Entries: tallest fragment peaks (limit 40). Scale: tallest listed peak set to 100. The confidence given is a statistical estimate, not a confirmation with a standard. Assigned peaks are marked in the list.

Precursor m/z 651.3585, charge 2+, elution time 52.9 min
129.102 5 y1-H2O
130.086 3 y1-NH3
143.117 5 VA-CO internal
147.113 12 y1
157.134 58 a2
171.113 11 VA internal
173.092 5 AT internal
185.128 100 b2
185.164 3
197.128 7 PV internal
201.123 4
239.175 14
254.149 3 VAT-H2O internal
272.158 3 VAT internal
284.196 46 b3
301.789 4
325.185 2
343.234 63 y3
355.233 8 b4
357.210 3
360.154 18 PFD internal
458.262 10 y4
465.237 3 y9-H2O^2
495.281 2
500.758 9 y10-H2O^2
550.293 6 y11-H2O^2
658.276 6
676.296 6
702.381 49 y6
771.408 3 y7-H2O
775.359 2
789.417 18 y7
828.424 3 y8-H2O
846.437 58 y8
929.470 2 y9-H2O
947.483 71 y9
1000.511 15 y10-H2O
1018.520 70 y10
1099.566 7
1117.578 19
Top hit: ALVATGSPFDPVK
Confidence in the match: 0.99
Chemical formula: C60H96N14O18; Bonds covered: 9 of 12; Source protein: Malic enzyme (SMACR_00563, A0A8S9A138); Residues the ladder does not order: A1-L2, P8-F9, P11-V12

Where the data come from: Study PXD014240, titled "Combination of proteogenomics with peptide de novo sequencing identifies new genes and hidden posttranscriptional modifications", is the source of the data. Organism(s): Sordaria macrospora. Proteogenomics study refining the genome annotation of the model fungus Sordaria macrospora by combining database searches, six-frame translation and de novo peptide sequencing. Wild-type mycelium was grown in different media (BMM, CM, SWG) and for different times (2 to 7 days) to cover developmental and physiological states, including detection of A-to-I RNA editing events. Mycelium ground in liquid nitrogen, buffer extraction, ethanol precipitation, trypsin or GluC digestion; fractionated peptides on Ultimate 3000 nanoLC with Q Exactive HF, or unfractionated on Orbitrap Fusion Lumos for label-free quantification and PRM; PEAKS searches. Sample conditions: strain: R19027 (wild type); genotype: wild type; genome: PRJNA391581; material: mycelium; time: 7 days; medium: BMM liquid medium; method: trypsin digestion, pH 8. Digestion: trypsin.